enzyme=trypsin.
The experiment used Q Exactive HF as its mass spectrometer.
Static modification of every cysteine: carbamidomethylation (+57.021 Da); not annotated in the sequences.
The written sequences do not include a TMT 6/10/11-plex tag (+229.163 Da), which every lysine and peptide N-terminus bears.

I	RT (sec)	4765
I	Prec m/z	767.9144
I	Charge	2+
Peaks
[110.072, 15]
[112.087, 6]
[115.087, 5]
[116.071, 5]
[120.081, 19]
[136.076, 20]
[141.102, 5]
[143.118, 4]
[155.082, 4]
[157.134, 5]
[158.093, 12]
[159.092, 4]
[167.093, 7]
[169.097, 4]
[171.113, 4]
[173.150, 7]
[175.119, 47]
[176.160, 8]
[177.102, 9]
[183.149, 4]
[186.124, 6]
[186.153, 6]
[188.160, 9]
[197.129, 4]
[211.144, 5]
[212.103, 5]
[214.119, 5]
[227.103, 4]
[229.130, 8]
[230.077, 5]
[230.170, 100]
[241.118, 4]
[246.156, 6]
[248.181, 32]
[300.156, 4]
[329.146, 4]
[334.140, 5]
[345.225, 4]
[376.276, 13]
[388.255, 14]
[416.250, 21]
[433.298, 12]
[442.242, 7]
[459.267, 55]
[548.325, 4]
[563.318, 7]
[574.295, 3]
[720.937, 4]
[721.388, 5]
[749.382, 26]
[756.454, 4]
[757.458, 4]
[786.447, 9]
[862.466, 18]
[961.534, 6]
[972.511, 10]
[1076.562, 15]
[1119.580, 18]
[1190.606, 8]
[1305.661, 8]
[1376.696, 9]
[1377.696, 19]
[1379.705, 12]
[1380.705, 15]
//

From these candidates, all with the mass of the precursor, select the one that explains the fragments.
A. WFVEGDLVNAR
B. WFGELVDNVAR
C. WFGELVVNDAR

B
Counting the matched b and y ions gives 8 for A, 15 for B and 11 for C.

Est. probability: 99%
Labelled peaks: y1 = 175.119; y2 = 246.156; y3 = 345.225; y4 = 459.267; y5 = 574.295; y7 = 786.447; y9 = 972.511; y10 = 1119.580; b1 = 416.250; b2 = 563.318; b4 = 749.382; b5 = 862.466; b6 = 961.534; b7 = 1076.562; b8 = 1190.606; y1-NH3 = 158.093; y2-NH3 = 229.130; y4-NH3 = 442.242; a1 = 388.255; a4 = 721.388; internal-VA-CO = 143.118; internal-VA = 171.113; internal-NV-CO = 186.124; internal-NV = 214.119; internal-DN = 230.077; internal-GEL = 300.156; internal-VDN = 329.146; internal-FGE = 334.140; imm(R-NH3) = 112.087; imm(F) = 120.081; imm(W) = 159.092; whole tag = 230.170